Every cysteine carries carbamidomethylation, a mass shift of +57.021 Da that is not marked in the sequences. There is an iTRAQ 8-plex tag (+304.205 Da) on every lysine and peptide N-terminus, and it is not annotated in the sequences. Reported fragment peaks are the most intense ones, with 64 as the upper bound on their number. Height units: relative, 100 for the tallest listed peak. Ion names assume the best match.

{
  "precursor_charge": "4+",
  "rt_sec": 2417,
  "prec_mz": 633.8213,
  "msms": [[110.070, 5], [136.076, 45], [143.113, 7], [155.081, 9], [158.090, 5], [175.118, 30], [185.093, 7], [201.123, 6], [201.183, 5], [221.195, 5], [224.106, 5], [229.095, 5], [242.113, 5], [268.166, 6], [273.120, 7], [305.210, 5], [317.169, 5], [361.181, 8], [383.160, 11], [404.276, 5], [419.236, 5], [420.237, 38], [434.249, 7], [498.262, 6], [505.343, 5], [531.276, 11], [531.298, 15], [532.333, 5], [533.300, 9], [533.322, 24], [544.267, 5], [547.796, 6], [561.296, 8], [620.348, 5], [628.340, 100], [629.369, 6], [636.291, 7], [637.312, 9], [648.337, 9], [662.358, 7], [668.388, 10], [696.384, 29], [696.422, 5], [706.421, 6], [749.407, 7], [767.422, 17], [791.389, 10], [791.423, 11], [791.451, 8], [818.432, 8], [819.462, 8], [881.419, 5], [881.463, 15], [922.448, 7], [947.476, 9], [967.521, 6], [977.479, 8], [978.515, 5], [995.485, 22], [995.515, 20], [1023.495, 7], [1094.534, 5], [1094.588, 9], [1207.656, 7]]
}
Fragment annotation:
mz,ion
175.118,y1
361.181,y3
531.298,y5
628.340,y6
922.448,y8
1023.495,y9
420.237,b1
533.322,b2
696.384,b3
767.422,b4
881.463,b5
995.515,b6
1094.588,b7
1207.656,b8
158.090,y1-NH3
273.120,y2-NH3
749.407,b4-H2O
668.388,a3
155.081,PG internal
201.123,LS internal
268.166,PGI internal
136.076,imm(Y)
305.210,whole tag
Candidate: DLYANNVLSGGTTMYPGIADR
Confidence in the match: 99%
Formula: C103[13C]7H174N29[15N]O36S | Calculated monoisotopic mass: 2531.2633 Da | Explained intensity: 60% | Bond coverage: 14 of 20 | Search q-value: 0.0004 | Measured neutral mass: 2531.256 Da

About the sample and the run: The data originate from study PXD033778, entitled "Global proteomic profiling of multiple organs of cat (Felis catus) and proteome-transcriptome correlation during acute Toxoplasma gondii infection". Species: Felis catus. Conditions of this sample: time: 7 days post-infection. Protease for the digest: trypsin. Mass spectrometer: TripleTOF 5600.